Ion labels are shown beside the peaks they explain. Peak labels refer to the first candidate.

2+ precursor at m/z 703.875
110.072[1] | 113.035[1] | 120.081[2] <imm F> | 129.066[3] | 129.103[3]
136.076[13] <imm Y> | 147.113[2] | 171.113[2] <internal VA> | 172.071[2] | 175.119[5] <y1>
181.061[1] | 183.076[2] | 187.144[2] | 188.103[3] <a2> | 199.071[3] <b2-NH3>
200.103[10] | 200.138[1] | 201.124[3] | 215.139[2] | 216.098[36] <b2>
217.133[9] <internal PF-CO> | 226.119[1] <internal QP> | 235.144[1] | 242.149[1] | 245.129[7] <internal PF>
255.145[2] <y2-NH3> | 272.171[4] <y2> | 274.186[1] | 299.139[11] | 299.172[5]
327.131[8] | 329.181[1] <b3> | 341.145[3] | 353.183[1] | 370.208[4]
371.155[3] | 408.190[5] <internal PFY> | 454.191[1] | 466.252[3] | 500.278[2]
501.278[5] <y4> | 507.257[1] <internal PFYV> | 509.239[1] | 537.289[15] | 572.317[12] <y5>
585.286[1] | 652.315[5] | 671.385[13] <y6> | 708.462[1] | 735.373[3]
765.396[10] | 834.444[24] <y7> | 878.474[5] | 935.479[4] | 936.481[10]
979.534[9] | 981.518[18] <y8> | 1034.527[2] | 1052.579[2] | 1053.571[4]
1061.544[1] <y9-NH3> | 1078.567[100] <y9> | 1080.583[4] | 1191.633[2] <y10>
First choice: TNIPFYVATQPR (firm, 99%)
Modifications: none; Molecular formula: C65H99N17O18; Theoretical neutral mass: 1405.7354 Da; Share of listed intensity explained: 63%; Protein match: Neurotactin (LOC408447, A0A7M7M5I8); Residues: 626-637; Species: Apis mellifera; Precursor neutral mass: 1405.735 Da

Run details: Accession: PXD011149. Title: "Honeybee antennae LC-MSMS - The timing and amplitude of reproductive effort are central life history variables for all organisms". Material from Apis mellifera was analysed. Digestion of the proteins employed trypsin. These spectra were measured on Q Exactive.